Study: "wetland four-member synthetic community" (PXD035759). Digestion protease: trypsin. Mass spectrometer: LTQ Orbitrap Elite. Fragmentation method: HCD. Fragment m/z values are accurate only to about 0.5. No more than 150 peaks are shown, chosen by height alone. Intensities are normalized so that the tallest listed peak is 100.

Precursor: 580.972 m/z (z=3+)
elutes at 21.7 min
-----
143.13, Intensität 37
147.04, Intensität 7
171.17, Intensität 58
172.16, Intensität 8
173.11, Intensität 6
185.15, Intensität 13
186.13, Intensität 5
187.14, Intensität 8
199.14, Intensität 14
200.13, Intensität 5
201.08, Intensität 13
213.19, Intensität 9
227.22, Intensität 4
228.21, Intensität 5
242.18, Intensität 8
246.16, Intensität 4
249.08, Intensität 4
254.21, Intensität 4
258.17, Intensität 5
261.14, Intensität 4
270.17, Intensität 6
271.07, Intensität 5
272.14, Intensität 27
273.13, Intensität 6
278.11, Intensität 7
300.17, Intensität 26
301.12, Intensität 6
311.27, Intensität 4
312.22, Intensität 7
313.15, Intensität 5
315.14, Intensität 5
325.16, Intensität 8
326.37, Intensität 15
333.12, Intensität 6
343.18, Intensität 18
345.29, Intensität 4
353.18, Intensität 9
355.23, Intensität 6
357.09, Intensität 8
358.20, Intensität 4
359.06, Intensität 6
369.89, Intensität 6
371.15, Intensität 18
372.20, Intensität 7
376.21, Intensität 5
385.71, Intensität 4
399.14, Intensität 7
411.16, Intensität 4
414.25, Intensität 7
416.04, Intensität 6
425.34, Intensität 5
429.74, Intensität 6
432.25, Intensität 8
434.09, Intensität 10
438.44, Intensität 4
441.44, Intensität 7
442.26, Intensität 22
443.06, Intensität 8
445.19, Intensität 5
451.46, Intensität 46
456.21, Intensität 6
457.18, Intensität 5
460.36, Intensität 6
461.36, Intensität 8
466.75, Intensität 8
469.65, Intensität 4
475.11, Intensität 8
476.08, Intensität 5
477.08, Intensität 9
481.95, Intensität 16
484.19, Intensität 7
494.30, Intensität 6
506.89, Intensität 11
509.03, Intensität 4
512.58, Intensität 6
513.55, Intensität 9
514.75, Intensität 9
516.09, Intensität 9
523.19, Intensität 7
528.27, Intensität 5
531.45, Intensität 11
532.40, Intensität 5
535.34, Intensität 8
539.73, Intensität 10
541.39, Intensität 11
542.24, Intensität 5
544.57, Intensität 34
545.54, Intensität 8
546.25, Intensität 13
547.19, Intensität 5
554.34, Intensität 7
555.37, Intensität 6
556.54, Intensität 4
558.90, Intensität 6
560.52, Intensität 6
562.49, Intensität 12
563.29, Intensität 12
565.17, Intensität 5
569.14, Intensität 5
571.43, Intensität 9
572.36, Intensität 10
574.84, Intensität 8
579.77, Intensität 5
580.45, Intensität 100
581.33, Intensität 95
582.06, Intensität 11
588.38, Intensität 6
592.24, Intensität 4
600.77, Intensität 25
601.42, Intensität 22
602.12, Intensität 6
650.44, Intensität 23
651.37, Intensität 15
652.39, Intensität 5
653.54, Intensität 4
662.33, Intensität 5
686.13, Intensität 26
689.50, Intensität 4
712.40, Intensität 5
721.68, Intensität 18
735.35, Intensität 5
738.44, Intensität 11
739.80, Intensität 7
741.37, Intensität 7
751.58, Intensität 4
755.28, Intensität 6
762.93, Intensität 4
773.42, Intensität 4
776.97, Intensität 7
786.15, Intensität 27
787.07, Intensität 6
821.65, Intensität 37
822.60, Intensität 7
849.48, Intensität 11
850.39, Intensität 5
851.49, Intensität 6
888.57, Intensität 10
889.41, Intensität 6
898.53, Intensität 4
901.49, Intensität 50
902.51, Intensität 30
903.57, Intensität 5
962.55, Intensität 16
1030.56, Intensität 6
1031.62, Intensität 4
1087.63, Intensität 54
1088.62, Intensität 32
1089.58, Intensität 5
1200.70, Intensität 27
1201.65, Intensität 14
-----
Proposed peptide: VAEAAVIGEPDEVKGEK, 99%
Modifications: none
Molecular formula: C75H125N19O28
Explained intensity: 41%
Cleavages seen: 13 of 16
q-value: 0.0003
From protein: Acetate--CoA ligase (acsA, F4C0Q1)
Organism: Methanothrix soehngenii
Observed mass: 1739.894 Da
Annotation:
171.17  b2
1087.63  y10
901.49  y8
451.46  y8++
821.65  y16++
143.13  a2
544.57  y10++
1088.62  y10 iso1
902.51  y8 iso1
786.15  y15++
272.14  a3
1200.70  y11
300.17  b3
686.13  y13++
600.77  y11++
650.44  y12++
442.26  b5
721.68  y14++
371.15  b4
1201.65  y11 iso1
541.39  b6
353.18  b4-H2O
461.36  y4
443.06  b5 iso1
147.04  y1
1030.56  y9
333.12  y3
542.24  b6 iso1
258.17  y2-H2O
1031.62  y9 iso1
689.50  y6
345.29  y6++